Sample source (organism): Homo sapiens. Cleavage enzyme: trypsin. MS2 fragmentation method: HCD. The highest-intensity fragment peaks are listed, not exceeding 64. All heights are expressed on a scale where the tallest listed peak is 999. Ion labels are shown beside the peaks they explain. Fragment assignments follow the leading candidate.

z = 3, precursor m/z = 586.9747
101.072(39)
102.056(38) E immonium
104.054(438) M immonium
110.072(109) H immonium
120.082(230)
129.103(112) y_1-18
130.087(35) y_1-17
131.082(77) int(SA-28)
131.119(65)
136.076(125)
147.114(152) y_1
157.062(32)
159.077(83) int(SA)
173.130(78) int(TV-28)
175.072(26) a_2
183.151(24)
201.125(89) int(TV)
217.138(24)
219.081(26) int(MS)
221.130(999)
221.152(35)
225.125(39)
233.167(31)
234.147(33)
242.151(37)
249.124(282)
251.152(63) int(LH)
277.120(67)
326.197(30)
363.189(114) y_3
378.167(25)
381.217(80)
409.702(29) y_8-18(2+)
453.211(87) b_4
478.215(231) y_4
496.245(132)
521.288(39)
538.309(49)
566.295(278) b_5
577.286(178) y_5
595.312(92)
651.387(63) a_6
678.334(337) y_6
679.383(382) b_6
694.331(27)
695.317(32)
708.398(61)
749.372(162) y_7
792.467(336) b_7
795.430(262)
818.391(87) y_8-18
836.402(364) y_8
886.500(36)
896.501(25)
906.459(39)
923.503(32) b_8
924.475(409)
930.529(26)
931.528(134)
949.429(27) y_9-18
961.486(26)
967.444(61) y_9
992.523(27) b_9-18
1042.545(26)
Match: SDLHLILMSATVDSEK (confidence 99%)
Modifications: none
Theoretical neutral mass: 1757.8870 Da
Matched intensity: 53%
Cleavages seen: 11 of 15
Protein match: ATP-dependent RNA helicase DHX29 (DHX29, Q7Z478)
Protein positions: 726-741
Protein's organism: Homo sapiens
Neutral mass: 1757.902 Da
Residues the ladder does not order: S1-H4, S14-E15